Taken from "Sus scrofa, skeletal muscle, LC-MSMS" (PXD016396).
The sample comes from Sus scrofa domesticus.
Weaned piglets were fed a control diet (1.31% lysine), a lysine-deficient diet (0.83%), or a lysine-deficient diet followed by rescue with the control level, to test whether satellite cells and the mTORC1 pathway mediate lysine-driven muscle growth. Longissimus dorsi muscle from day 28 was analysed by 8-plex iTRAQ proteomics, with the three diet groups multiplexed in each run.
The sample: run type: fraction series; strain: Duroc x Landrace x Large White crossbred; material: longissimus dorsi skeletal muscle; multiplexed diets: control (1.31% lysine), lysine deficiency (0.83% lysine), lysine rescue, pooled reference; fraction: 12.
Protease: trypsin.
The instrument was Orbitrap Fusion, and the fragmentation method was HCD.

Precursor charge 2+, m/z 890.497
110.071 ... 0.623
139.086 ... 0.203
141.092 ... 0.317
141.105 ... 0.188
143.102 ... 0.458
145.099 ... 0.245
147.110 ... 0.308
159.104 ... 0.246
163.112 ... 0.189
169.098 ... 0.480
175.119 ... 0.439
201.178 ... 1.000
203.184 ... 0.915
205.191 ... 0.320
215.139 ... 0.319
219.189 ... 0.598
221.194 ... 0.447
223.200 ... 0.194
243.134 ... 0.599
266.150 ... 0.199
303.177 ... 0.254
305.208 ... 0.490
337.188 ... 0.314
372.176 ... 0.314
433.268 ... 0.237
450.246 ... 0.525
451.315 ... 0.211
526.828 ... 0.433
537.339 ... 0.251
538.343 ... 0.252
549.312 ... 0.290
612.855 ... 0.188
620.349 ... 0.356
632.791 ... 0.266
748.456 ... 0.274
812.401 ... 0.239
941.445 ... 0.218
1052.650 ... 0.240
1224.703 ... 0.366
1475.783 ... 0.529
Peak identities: 175.119: y1; 303.177: y3; 450.246: y4; 549.312: y5; 620.349: y6; 1052.650: y7; 526.828: y7++; 1224.703: y9; 612.855: y9++; 243.134: b2; 372.176: b3; 215.139: a2
Call: IEEALGDK(itraq8)AVFAGR
Conf.: confident
Chemical formula: C72[13C]7H130N21[15N]O24
Share of listed intensity explained: 30%
Bond coverage: 9 of 13
Observed mass: 1778.979 Da